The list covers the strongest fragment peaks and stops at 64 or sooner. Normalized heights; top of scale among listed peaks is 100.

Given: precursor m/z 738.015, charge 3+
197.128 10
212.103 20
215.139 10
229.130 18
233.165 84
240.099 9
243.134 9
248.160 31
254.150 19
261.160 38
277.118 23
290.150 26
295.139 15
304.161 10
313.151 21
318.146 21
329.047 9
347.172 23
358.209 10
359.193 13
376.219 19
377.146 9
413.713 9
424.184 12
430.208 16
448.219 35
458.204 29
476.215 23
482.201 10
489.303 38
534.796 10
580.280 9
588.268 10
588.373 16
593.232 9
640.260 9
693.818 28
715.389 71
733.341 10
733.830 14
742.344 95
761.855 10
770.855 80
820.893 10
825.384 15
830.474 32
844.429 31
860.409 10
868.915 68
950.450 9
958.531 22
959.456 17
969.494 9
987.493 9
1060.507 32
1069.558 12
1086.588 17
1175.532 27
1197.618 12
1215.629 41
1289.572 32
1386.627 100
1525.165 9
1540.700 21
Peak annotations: y(11)+ = 1386.627 | y(12)++ = 742.344 | y(13)++ = 770.855 | y(5)+ = 715.389 | y(15)++ = 868.915 | a(5)+ = 448.219 | y(8)+ = 1060.507 | y(10)+ = 1289.572 | y(6)+ = 844.429 | b(5)-H2O+ = 458.204 | y(11)++ = 693.818 | y(9)+ = 1175.532 | b(5)+ = 476.215 | y(13)+ = 1540.700 | b(4)+ = 313.151 | internal-PGY = 318.146 | internal-PN = 212.103 | internal-PVG = 254.150 | y(7)+ = 959.456 | b(4)-H2O+ = 295.139 | y(12)-NH3++ = 733.830 | internal-PPND = 424.184 | internal-PV = 197.128 | y(13)-H2O++ = 761.855 | y(2)+ = 304.161 | y(12)-H2O++ = 733.341 | y(15)-NH3++ = 860.409 | y(9)++ = 588.268 | y(16)++ = 950.450 | y(6)-H2O++ = 413.713 | internal-PPNDTD = 640.260
Assignment: TGPGYPVGPPNDTDEPWKER (99%)
Modified residues: none
Elemental formula: C98H142N26O33
Monoisotopic mass: 2211.0233 Da
Bonds covered: 12 of 19
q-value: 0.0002
Protein's organism: Chlorobaculum tepidum
Neutral mass: 2211.023 Da
Likely interfering peptide: FLEQQNQVLQTK, charge 2, m/z 738.40; its peaks: y(2)+ = 248.160 | b(2)+ = 261.160 | y(3)+ = 376.219 | y(4)+ = 489.303 | y(5)+ = 588.373 | y(7)+ = 830.474 | y(8)+ = 958.531 | b(8)+ = 987.493 | y(9)+ = 1086.588 | y(10)+ = 1215.629

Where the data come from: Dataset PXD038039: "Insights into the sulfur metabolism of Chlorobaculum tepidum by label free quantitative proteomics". The analysed material came from Chlorobaculum tepidum TLS. Recorded for this sample: material: extracellular sulfur globules; time: 20 hours post incubation. Proteolysis: trypsin. For these spectra the fragmentation method was HCD.